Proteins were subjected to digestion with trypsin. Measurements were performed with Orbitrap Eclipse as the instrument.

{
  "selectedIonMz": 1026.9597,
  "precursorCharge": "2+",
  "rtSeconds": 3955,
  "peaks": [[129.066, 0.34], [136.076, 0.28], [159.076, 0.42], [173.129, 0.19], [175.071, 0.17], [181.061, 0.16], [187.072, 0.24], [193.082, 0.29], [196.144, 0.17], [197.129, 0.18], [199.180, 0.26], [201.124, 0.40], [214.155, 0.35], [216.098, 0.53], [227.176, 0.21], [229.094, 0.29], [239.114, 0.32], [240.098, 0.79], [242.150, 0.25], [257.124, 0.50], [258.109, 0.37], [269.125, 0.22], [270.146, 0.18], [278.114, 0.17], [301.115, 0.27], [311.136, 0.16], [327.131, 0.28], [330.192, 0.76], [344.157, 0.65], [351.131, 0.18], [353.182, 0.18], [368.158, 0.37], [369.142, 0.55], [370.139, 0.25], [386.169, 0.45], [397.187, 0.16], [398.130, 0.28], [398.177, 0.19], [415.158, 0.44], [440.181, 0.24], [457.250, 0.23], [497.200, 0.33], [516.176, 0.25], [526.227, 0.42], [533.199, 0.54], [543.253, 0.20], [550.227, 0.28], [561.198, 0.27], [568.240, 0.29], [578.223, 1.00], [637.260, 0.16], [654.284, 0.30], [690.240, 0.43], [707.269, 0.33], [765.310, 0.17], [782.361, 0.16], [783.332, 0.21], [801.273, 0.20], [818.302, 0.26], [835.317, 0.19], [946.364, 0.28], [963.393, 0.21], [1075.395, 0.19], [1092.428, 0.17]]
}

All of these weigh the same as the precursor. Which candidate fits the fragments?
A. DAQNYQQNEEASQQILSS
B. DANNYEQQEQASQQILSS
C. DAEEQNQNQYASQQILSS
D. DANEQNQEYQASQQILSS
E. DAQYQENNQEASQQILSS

DANNYEQQEQASQQILSS, labeled B. Looking at matched b and y ions, we get 2 for A, 9 for B, 2 for C, 4 for D and 3 for E.

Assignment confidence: 99%
Peak annotations: 136.076 [imm. Y] | 159.076 [a2] | 175.071 [y2-H2O] | 187.072 [b2] | 193.082 [y2] | 301.115 [b3] | 344.157 [int(SQQ)] | 368.158 [int(EQQ-H2O)] | 386.169 [int(EQQ)] | 398.130 [b4-NH3] | 415.158 [b4] | 550.227 [a5] | 561.198 [b5-NH3] | 578.223 [b5] | 690.240 [b6-NH3] | 707.269 [b6] | 818.302 [b7-NH3] | 835.317 [b7] | 946.364 [b8-NH3] | 963.393 [b8] | 1075.395 [b9-NH3] | 1092.428 [b9]